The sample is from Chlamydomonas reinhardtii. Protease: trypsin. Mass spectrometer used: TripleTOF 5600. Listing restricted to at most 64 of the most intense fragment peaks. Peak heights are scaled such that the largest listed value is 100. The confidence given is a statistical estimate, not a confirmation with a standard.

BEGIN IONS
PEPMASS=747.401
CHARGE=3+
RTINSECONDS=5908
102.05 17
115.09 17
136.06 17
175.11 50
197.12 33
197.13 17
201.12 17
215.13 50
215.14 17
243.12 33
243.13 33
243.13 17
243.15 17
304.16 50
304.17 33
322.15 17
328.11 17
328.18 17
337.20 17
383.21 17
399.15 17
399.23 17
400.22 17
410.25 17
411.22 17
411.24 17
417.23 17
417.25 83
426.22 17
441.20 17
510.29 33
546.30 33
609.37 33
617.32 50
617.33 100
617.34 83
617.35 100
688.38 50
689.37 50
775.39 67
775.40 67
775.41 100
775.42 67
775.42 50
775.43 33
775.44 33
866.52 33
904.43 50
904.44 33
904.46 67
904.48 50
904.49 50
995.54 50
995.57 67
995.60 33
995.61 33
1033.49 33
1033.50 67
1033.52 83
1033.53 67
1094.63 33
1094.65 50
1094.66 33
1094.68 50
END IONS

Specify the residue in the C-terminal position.
Arginine [R].

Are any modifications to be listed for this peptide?
No, none to report.

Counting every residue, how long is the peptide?
21 amino acid residues.

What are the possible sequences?
VPVVDVSGLEVLEESAAELER
Confidence: 0.99

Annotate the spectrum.
b2 = 197.13 | y2 = 304.16 | y3-H2O = 399.23 | y3-NH3 = 400.22 | internal PVVD = 411.22 | y3 = 417.25 | b5 = 510.29 | y4 = 546.30 | b6 = 609.37 | y5 = 617.33 | y6 = 688.38 | y7 = 775.39 | b9 = 866.52 | y8 = 904.44 | b10 = 995.54 | y9 = 1033.49 | b11 = 1094.63

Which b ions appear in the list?
b2, b5, b6, b9, b10 and b11.